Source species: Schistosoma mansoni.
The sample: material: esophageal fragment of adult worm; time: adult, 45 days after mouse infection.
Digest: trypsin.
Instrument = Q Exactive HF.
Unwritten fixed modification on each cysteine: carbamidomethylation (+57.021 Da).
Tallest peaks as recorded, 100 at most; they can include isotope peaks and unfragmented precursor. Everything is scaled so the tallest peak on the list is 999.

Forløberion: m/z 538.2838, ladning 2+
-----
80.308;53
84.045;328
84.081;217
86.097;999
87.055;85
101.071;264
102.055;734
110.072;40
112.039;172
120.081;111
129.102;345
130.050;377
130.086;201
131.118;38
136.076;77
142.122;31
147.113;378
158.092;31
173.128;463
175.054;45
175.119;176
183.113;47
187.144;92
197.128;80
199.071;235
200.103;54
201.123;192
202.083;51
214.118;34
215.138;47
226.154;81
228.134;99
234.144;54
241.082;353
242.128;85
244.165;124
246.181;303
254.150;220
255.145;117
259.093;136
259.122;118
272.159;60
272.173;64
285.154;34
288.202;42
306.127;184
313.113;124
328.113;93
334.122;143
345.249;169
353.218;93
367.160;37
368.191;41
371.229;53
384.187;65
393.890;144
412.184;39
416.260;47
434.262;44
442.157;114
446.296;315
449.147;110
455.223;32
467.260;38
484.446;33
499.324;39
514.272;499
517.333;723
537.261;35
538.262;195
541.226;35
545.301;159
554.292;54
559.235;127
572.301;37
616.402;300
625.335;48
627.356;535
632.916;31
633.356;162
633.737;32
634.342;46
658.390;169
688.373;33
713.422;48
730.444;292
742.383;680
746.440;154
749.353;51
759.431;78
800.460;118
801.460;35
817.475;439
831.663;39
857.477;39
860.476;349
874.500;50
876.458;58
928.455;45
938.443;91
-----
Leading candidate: (ac)-SESNVATVVK - confident, 99%
Modified residues: acetylation on the N-terminus
Precursor mass error: -2.5 ppm
Matched intensity: 42%
Bonds covered: 9 of 9
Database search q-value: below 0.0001
Observed mass: 1074.553 Da
Order not fixed by the main ion series: none
Identified fragments:
m/z 147.11: y1
m/z 246.18: y2
m/z 345.25: y3
m/z 446.30: y4
m/z 517.33: y5
m/z 616.40: y6
m/z 730.44: y7
m/z 817.48: y8
m/z 130.05: b1
m/z 259.09: b2
m/z 559.24: b5
m/z 129.10: y1-H2O
m/z 130.09: y1-NH3
m/z 499.32: y5-H2O
m/z 713.42: y7-NH3
m/z 241.08: b2-H2O
m/z 328.11: b3-H2O
m/z 442.16: b4-H2O
m/z 541.23: b5-H2O
m/z 102.06: a1
m/z 254.15: int(VAT-H2O)
m/z 272.16: int(VAT)
m/z 285.15: int(NVA)
m/z 371.23: int(VATV)
m/z 84.05: imm(E-H2O)
m/z 84.08: imm(K-NH3)
m/z 87.06: imm(N)
Another precursor seems to contribute: SLQIAQSLSK/2 at m/z 537.81, with b2 201.12, y2 234.14, y4 434.26, y6 633.36, y7 746.44, y8 874.50